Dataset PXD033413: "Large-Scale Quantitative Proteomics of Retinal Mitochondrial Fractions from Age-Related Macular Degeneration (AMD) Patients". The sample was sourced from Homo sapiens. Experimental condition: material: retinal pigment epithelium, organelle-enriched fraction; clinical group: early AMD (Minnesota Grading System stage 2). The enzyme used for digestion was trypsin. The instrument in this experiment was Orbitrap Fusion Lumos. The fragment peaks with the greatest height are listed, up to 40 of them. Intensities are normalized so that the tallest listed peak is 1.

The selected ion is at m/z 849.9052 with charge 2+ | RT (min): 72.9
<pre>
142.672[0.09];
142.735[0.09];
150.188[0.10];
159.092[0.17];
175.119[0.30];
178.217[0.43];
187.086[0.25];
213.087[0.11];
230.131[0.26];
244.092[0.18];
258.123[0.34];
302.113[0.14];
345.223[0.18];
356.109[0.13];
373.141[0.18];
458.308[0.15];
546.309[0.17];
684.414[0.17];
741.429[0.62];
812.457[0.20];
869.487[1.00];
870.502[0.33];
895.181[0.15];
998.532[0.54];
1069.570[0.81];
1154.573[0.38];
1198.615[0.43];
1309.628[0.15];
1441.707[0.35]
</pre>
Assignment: AWDQEAEGAGPELGLR - almost certain, 99%
Intensity explained: 71%; From protein: Aldehyde dehydrogenase family 16 member A1 (ALDH16A1, Q8IZ83); Location: 774-789
Peak labels: {"175.119": "y1", "345.223": "y3", "458.308": "y4", "684.414": "y6", "741.429": "y7", "812.457": "y8", "869.487": "y9", "998.532": "y10", "1069.570": "y11", "1198.615": "y12", "1441.707": "y14", "258.123": "b2", "1309.628": "y13-NH3", "230.131": "a2", "244.092": "internal DQ", "302.113": "internal WD", "159.092": "imm(W)"}